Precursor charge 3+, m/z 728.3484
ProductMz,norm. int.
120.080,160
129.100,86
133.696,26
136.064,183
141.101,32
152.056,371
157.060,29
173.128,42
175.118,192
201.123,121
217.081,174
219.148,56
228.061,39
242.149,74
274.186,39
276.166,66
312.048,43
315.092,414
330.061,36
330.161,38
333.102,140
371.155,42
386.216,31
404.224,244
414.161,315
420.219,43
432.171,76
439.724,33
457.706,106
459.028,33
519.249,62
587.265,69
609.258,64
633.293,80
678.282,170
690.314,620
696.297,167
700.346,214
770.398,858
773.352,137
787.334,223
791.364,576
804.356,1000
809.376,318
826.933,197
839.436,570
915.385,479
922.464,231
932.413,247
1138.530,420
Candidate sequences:
- EDVQHSIITDLQNGNDQTR [very strong, 99%]
Modifications: none | Precursor error: -0.8 ppm | Bonds covered: 13 of 18 | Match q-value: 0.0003 | From protein: DNA polymerase delta catalytic subunit (POLD1, P28340) | Taxon: Homo sapiens | Measured neutral mass: 2182.023 Da | Residues the ladder does not order: E1-H5, T9-D10
Assignments: {"173.128": "internal SI-CO", "175.118": "y1", "201.123": "internal SI", "217.081": "a2", "242.149": "internal LQ", "276.166": "y2", "386.216": "y3-H2O", "404.224": "y3", "457.706": "y8-H2O(2+)", "519.249": "y4", "609.258": "b5", "633.293": "y5", "678.282": "b6-H2O", "690.314": "y6", "696.297": "b6", "787.334": "y7-NH3", "791.364": "b7-H2O", "804.356": "y7", "809.376": "b7", "915.385": "y8-NH3", "922.464": "b8", "932.413": "y8", "1138.530": "b10"}

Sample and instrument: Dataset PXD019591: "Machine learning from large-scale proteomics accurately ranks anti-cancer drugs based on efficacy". Taxon: Homo sapiens. The digestion used trypsin. Instrument = Q Exactive Plus.